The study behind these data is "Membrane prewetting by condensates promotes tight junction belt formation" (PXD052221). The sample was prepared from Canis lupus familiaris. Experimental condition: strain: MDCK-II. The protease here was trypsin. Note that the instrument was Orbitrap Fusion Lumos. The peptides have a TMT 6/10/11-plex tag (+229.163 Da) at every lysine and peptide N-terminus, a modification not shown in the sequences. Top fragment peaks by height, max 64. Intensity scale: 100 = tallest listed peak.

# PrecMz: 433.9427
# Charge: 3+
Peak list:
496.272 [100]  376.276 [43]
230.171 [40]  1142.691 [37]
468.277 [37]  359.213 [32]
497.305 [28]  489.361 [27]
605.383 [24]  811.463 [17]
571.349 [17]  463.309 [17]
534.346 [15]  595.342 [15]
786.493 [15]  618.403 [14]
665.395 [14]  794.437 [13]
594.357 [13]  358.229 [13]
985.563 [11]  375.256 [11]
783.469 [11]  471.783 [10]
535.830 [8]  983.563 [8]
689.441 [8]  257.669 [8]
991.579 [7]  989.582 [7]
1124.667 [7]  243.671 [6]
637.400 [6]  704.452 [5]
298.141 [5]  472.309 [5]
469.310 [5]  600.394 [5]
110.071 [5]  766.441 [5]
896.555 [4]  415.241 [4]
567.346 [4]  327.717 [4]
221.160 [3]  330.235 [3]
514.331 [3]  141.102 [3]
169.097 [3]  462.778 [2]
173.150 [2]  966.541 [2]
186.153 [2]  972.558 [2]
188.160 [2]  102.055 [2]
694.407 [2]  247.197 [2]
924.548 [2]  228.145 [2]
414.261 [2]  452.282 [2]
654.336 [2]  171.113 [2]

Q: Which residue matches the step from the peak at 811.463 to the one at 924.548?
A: The two peaks differ by 113.085; this matches leucine or isoleucine (L/I), residue mass 113.084.

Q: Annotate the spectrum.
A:
376.28	y1 +K
489.36	y2 +I
618.40	y3 +E
689.44	y4 +A
786.49	y5 +P
358.23	b1 +Q
514.33	b2 +R
257.67	b2++
811.46	b5 +PAE
924.55	b6 +I
462.78	b6++
600.39	y3-H2O
497.31	b2-NH3
594.36	b3-NH3
665.40	b4-NH3
794.44	b5-NH3
330.24	a1
783.47	a5
896.56	a6
298.14	int(PAE)
102.06	Imm-E
230.17	cleaved tag

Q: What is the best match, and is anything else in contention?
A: QRPAEIK
Confidence: high, 99%
Alternative assignments: none close